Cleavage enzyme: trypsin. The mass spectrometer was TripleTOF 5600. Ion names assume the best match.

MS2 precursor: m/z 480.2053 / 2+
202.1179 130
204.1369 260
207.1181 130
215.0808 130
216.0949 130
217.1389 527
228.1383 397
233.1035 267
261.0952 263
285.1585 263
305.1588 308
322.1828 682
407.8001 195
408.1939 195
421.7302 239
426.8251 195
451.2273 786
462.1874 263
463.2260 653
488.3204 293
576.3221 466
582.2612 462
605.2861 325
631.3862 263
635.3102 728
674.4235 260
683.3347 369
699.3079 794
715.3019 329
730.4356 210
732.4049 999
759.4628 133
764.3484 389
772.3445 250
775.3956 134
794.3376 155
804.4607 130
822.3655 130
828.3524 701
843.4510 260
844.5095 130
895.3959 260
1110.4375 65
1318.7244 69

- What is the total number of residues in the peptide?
  Number of residues: 7.

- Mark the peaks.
  699.31: y5
451.23: y3
635.31: y5-CH4SO
828.35: y6
322.18: y2
764.35: y6-CH4SO
305.16: y2-NH3

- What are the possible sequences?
  METM[Oxidation]EFR
Confidence: 0.90

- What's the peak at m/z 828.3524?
  The signal at m/z 828.3524 is annotated y6: the last 6 residues (ETMEFR), charge 1+.

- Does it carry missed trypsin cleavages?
  No missed sites.

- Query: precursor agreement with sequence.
  The error is +7.5 ppm relative to the theoretical m/z of 480.2017.